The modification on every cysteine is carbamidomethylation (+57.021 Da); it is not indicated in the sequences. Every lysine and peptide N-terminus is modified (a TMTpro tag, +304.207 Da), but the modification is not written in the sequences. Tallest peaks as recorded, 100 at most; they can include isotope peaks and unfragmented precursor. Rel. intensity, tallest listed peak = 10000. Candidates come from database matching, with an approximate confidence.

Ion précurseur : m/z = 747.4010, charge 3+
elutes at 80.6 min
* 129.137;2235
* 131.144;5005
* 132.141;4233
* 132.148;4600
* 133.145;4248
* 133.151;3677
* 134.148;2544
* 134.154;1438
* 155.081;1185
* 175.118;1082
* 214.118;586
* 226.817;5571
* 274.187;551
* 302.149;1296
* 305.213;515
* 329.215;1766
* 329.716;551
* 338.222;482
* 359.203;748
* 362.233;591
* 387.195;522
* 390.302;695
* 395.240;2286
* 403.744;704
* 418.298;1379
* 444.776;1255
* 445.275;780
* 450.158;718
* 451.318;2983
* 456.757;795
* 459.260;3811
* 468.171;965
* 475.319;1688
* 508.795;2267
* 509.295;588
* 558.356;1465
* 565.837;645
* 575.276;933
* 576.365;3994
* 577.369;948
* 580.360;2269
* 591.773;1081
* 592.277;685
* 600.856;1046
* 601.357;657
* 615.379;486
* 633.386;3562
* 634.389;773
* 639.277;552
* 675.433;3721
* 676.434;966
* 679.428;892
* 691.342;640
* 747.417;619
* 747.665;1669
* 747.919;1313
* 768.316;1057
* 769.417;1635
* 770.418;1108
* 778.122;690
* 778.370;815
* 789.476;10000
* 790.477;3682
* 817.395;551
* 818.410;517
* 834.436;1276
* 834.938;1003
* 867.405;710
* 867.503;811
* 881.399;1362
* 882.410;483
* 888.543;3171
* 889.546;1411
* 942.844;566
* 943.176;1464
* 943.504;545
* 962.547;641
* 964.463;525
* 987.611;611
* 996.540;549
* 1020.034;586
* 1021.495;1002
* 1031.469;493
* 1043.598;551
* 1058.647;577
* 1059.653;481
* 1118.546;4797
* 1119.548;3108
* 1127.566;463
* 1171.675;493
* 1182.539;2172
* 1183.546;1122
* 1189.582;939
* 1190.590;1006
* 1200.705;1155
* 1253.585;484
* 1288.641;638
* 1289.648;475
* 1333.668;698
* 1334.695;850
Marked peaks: {"175.118": "y1 +R", "639.277": "y5", "768.316": "y6 +E", "881.399": "y7 +I", "1182.539": "y10 +PGF", "591.773": "y10++", "1253.585": "y11 +A", "362.233": "b1 +G", "475.319": "b2 +I", "576.365": "b3 +T", "675.433": "b4 +V", "789.476": "b5 +N", "888.543": "b6 +V", "987.611": "b7 +V", "1058.647": "b8 +A", "359.203": "y3-CH4SO", "575.276": "y5-CH4SO", "964.463": "y8-CH4SO", "1021.495": "y9-CH4SO", "1118.546": "y10-CH4SO", "1189.582": "y11-CH4SO", "1288.641": "y12-CH4SO", "558.356": "b3-H2O", "302.149": "internal-PGF", "305.213": "whole tag", "129.137": "tag reporter", "131.144": "tag reporter", "132.141": "tag reporter", "132.148": "tag reporter", "133.145": "tag reporter", "133.151": "tag reporter", "134.148": "tag reporter", "134.154": "tag reporter", "577.369": "b3 iso1", "592.277": "y10++ iso1", "676.434": "b4 iso1", "790.477": "b5 iso1", "882.410": "y7 iso1", "889.546": "b6 iso1", "1059.653": "b8 iso1", "1119.548": "y10-CH4SO iso1", "1183.546": "y10 iso1", "1190.590": "y11-CH4SO iso1", "1289.648": "y12-CH4SO iso1"}
Interpretation: GITVNVVAPGFIETDM[Oxidation]TR (99%)
Chemical formula: C92[13C]7H163N23[15N]2O31S
Mass error: -1.4 ppm
Intensity explained: 58%
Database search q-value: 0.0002
Neutral mass: 2239.181 Da

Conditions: The proteins underwent trypsin digestion. Which instrument? Orbitrap Fusion Lumos.